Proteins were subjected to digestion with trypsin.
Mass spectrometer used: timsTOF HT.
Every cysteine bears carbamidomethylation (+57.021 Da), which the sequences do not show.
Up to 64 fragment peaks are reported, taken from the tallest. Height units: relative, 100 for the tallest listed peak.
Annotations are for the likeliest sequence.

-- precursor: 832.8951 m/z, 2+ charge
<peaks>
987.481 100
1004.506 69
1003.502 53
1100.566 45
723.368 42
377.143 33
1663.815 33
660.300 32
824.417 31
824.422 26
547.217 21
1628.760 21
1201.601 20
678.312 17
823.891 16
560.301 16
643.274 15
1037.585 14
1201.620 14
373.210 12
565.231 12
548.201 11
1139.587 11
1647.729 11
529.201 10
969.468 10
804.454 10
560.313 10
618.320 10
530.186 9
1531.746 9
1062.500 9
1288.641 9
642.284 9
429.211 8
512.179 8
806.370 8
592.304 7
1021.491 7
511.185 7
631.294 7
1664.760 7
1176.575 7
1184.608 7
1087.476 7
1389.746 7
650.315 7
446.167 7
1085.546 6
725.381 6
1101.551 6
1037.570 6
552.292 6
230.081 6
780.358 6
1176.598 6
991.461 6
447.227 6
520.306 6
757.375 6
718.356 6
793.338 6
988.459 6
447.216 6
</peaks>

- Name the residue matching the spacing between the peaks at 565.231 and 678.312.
  Taking the difference yields 113.081, in agreement with leucine or isoleucine (L/I), residue mass 113.084.

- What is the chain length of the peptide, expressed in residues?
  Number of residues: 14.

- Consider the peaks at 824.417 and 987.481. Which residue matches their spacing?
  Here the gap is 163.064, a match for tyrosine (Y) with its residue mass of 163.063.

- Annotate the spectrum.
  230.081 b2 | 377.143 b3 | 429.211 y4-H2O | 446.167 b4-H2O | 447.216 y4 | 547.217 b5-H2O | 548.201 b5-NH3 | 560.301 y5 | 565.231 b5 | 592.304 y10-H2O^2+ | 650.315 a6 | 660.300 b6-H2O | 678.312 b6 | 718.356 y12^2+ | 723.368 y6 | 823.891 p-H2O^2+ | 824.417 y7 | 969.468 y8-H2O | 987.481 y8 | 1087.476 b9-H2O | 1100.566 y9 | 1201.601 y10 | 1288.641 y11 | 1531.746 y13-H2O

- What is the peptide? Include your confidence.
  DNFSTIYTYLENGK
Chance of being right: 0.99

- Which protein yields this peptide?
  SusF/SusE family outer membrane protein (D1631_09335, A0A3M7TGS4), residues 178 to 191 (shared; other genes: 1).

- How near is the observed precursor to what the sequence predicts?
  Calculated m/z 832.8938 implies an error of +1.6 ppm.

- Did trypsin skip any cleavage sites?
  Zero.

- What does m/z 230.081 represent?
  m/z 230.081 is b2: the first 2 residues (DN), charge 1+.